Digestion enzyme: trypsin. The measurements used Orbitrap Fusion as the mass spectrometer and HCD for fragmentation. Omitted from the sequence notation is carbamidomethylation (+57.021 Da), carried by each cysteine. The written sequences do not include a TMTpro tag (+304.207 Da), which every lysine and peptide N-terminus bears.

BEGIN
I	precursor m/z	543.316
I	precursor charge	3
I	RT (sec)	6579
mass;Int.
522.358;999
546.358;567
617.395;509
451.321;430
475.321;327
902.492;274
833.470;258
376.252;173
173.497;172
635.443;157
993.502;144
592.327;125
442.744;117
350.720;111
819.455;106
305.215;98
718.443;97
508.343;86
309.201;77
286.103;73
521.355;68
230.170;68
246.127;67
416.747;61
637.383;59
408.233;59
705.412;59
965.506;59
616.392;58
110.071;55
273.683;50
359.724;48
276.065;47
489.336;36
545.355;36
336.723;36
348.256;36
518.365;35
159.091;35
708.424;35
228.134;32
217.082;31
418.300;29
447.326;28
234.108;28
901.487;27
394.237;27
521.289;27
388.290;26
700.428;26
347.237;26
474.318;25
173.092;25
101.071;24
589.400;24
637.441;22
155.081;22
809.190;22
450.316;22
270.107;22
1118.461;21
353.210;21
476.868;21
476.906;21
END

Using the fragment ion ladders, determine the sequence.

The neutral mass calculated from the precursor m/z 543.316 and charge 3+ is 1626.926 Da.

y series from the C-terminal end, starting value H2O + H+ (19.018):
y1 451.321: +432.303 = K(+304.21)
y2 522.358: +71.037 = A
y3 635.443: +113.085 = L/I
Step from the final y ion to the whole peptide (MH+): 992.49 = an unassigned stretch

For the b series, read from the N-terminus and start from a proton (1.007):
b1 376.252: +375.245 = A with the terminal +304.21
b2 475.321: +99.069 = V
b3 546.358: +71.037 = A
b4 617.395: +71.037 = A
b5 718.443: +101.048 = T
b6 833.470: +115.027 = D
b7 993.502: +160.032 = C(+57.02)
What remains between the final b ion and the whole peptide (MH+, less water)? 616.42 = an unassigned stretch

AVAATDCIAK matches; calculated mass 1626.926 Da. The mass differences alone cannot distinguish L from I.

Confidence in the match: 99%
Assignments:
y1 451.32
y2 522.36
y3 635.44
b1 376.25
b2 475.32
b3 546.36
b4 617.40
b5 718.44
b6 833.47
b7 993.50
b5-H2O 700.43
a1 348.26
a2 447.33
a3 518.37
a4 589.40
a7 965.51
internal AT-H2O 155.08
internal AT 173.09
internal TD 217.08
internal DC 276.07
tag ion 305.22